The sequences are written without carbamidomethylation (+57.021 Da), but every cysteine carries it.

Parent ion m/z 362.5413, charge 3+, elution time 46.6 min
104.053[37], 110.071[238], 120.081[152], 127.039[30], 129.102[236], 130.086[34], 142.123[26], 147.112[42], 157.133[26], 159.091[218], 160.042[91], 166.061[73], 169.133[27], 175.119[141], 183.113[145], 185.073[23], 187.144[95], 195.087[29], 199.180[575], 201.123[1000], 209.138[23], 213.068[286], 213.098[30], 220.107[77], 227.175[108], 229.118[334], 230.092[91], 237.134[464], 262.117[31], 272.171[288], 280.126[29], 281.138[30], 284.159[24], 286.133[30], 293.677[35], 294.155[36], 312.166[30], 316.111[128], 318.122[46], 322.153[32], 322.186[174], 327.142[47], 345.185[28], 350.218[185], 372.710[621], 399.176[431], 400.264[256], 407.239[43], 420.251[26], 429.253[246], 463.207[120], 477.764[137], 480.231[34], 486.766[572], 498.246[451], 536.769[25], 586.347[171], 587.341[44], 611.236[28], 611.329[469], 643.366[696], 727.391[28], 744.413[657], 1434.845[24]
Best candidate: LDLTGWKPR
Confidence: 99%
PTMs: none | Elemental formula: C50H80N14O13 | Precursor error: -0.8 ppm | Matched intensity: 51% | Bond coverage: 8 of 8 | Measured neutral mass: 1084.602 Da
Fragment matches: y1 at 175.12, y2 at 272.17, y3 at 400.26, y4 at 586.35, y4++ at 293.68, y5 at 643.37, y5++ at 322.19, y6 at 744.41, y6++ at 372.71, y7++ at 429.25, y8++ at 486.77, b2 at 229.12, y6-NH3 at 727.39, y7-H2O++ at 420.25, y8-H2O++ at 477.76, a2 at 201.12, immonium W at 159.09

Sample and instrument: Proteins were proteolysed with trypsin. Instrument of acquisition: Q Exactive.